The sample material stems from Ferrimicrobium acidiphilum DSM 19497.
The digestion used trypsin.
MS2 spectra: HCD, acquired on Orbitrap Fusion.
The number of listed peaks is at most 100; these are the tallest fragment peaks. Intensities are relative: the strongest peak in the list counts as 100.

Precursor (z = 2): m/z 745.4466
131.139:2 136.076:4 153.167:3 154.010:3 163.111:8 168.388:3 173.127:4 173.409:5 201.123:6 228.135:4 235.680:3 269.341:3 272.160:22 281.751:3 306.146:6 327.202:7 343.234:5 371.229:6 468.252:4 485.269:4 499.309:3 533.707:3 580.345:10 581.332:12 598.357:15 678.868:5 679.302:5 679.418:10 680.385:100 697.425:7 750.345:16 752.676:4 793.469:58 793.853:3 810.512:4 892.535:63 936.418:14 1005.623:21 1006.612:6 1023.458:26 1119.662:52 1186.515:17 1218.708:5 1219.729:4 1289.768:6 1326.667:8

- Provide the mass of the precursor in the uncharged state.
  The expression (m/z − 1.00728) × 2 evaluates to 1488.879 Da.

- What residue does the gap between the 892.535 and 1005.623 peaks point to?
  The gap comes to 113.088. The residue that fits is leucine or isoleucine (L/I), residue mass 113.084.

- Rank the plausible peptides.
  SLAVNLVIPGTHIR
Match confidence: very high, 99%

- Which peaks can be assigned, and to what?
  [(173.127, "a2"), (201.123, "b2"), (228.135, "internal NL"), (272.160, "b3"), (327.202, "internal VNL"), (343.234, "a4"), (371.229, "b4"), (485.269, "b5"), (580.345, "b6-H2O"), (581.332, "b6-NH3"), (598.357, "b6"), (679.418, "b7-H2O"), (680.385, "y6"), (697.425, "b7"), (793.469, "y7"), (810.512, "b8"), (892.535, "y8"), (1005.623, "y9"), (1119.662, "y10"), (1289.768, "y12")]
Probable co-eluting peptide: SAFYSWASNMEAK (2+), giving b3 306.146, y7 750.345, y8 936.418, y9 1023.458, y10 1186.515